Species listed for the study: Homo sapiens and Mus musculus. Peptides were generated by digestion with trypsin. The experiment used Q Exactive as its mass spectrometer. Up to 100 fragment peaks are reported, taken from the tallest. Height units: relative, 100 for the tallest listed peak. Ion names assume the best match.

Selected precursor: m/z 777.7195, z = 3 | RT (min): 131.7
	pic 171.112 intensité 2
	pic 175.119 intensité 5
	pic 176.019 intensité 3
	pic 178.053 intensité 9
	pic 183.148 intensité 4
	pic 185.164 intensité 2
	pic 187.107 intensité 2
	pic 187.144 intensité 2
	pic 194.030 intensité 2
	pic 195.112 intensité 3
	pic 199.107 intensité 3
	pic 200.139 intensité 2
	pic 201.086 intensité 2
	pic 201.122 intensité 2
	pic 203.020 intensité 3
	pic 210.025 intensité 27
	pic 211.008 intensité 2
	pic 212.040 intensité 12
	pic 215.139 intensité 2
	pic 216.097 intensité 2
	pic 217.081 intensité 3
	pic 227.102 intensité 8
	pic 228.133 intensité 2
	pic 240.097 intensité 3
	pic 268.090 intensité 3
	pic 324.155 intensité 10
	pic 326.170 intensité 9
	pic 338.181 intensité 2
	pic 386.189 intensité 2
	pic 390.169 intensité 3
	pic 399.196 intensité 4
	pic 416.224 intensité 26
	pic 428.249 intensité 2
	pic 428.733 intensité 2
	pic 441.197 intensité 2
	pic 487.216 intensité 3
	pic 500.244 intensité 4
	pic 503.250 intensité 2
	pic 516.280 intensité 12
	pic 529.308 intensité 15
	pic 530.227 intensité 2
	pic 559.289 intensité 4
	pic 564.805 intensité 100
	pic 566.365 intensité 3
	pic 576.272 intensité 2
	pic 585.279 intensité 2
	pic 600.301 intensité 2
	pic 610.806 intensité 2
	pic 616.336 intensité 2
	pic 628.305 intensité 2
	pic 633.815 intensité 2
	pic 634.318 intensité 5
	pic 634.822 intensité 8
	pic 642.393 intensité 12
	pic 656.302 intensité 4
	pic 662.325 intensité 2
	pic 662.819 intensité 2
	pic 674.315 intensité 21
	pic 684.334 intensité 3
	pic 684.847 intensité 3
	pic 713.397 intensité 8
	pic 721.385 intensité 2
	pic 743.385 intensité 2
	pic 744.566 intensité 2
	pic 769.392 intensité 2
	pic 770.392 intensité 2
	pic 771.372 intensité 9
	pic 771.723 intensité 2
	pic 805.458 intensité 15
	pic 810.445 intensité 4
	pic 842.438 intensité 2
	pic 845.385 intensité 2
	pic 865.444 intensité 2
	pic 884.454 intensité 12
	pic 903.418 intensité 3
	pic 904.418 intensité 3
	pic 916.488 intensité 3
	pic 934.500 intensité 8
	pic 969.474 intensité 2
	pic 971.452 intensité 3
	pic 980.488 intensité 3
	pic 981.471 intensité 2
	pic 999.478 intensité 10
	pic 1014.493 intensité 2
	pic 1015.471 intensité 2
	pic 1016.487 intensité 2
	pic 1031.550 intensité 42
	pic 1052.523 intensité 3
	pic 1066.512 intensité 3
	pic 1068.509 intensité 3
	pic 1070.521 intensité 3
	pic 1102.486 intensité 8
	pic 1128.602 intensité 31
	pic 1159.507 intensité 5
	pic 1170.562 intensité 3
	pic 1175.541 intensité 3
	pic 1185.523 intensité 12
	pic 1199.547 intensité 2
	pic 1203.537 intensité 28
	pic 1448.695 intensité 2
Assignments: 175.119 [y1] | 416.224 [y4] | 529.308 [y5] | 642.393 [y6] | 805.458 [y7] | 934.500 [y8] | 1031.550 [y9] | 516.280 [y9++] | 1128.602 [y10] | 564.805 [y10++] | 428.249 [b4] | 559.289 [b5] | 674.315 [b6] | 771.372 [b7] | 386.189 [b7++] | 884.454 [b8] | 999.478 [b9] | 500.244 [b9++] | 1102.486 [b10] | 1203.537 [b11] | 845.385 [b15++] | 399.196 [y4-NH3] | 916.488 [y8-H2O] | 656.302 [b6-H2O] | 981.471 [b9-H2O] | 1185.523 [b11-H2O] | 1175.541 [a11] | 171.112 [int(GL)] | 195.112 [int(PP)] | 199.107 [int(TP)] | 227.102 [int(PE)] | 324.155 [int(PPE)] | 326.170 [int(DPI)] | 441.197 [int(DPID)] | 487.216 [int(PPEY)] | 503.250 [int(PEYI)] | 530.227 [int(PIDCT)] | 600.301 [int(PPEYI)] | 616.336 [int(PEYIL)]
What it could be:
- KGLEMDPIDCTPPEYILPGSR (99%)
Formula: C102H163N25O33S2
Calculated mass: 2330.1287 Da
Precursor error: +3.4 ppm
Backbone bonds with an ion: 15 of 20
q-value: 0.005
Precursor neutral mass: 2330.137 Da